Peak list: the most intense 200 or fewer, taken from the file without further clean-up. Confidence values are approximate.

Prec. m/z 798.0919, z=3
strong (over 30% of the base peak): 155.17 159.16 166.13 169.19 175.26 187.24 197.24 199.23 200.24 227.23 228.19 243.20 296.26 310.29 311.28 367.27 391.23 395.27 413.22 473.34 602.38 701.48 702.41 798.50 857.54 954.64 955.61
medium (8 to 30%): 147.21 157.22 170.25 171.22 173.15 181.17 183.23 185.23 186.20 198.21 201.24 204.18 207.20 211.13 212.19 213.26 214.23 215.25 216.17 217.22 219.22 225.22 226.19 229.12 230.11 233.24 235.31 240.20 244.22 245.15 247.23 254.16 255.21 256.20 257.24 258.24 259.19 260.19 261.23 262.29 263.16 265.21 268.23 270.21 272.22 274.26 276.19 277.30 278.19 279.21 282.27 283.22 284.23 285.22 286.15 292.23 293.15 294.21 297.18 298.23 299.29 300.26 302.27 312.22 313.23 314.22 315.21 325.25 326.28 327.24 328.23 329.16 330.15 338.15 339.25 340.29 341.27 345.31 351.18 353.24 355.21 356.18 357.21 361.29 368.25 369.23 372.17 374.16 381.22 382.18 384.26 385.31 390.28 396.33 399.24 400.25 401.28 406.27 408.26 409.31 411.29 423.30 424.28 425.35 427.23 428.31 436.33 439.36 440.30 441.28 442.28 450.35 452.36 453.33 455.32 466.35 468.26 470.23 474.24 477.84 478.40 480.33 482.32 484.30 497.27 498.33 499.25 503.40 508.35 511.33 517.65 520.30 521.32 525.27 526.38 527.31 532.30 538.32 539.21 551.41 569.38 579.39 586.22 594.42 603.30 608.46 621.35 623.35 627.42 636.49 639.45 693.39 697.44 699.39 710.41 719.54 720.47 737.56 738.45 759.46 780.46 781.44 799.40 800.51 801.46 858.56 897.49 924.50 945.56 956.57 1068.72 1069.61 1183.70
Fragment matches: 159.16: imm W; 169.19: a2; 175.26: y1; 197.24: b2; 268.23: a3; 274.26: y2; 296.26: b3; 345.31: y3; 409.31: b4; 466.35: b5; 473.34: y4; 474.24: y4 13C; 579.39: b6; 602.38: y5; 603.30: y5 13C; 636.49: b7; 701.48: y6; 702.41: y6 13C; 719.54: b8-H2O; 737.56: b8; 738.45: b8 13C; 800.51: y7; 801.46: y7 13C; 857.54: y8; 858.56: y8 13C; 954.64: y9; 955.61: y9 13C; 1068.72: y10; 1069.61: y10 13C; 1183.70: y11
Assignment: VPVLGLGTWQSADNPGVVEQAVR
Probability: 0.99
Modifications: none
Monoisotopic mass: 2391.2547 Da
Precursor error: -0.3 ppm
Cleavages seen: 18 of 22
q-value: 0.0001
Protein match: tRNA (guanine(26)-N(2))-dimethyltransferase (LOC552018, A0A7M7GNJ2)
Organism: Apis mellifera
Neutral mass: 2391.254 Da

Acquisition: The specimen is from Apis mellifera. The sample: material: hemocytes; extract: cell-surface tryptic shaving peptides. Protease: trypsin. Tandem mass spectra were obtained on Orbitrap Exploris 240 by means of HCD fragmentation. MS2 resolution: low (0.5 m/z tolerance).